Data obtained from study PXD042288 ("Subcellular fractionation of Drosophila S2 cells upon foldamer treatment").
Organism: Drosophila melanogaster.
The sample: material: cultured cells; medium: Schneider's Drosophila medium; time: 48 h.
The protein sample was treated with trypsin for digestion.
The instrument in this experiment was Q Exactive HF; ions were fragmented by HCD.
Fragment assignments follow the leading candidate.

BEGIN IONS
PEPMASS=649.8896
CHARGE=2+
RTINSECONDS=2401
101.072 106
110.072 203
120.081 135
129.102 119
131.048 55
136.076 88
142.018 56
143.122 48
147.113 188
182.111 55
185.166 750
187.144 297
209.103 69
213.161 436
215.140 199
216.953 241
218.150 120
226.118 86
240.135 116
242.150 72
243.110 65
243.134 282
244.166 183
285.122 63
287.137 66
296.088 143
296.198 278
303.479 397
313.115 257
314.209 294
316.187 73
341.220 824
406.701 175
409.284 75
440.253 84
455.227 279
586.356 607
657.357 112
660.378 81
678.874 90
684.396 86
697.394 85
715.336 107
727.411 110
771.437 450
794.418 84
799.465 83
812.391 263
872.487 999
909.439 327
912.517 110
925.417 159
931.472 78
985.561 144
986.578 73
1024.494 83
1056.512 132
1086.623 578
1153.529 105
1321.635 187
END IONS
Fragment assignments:
147.113 y1
218.150 y2
586.356 y6
771.437 y8
872.487 y9
985.561 y10
1086.623 y11
213.161 b2
314.209 b3
129.102 y1-18
697.394 y7-17
296.198 b3-18
409.284 b4-18
185.166 a2
187.144 TI-28 internal
215.140 TI internal
226.118 QP internal
287.137 TGQ internal
316.187 TIT internal
440.253 PSAIA internal
101.072 immonium Q
Proposed peptide: IVTITGQPSAIAK
Reliability: 99%
Close rivals: none in contention
PTMs: none
Elemental formula: C58H103N15O18
Calculated monoisotopic mass: 1297.7606 Da
Explained intensity: 50%
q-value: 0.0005
Taxon: Drosophila melanogaster
Neutral mass: 1297.765 Da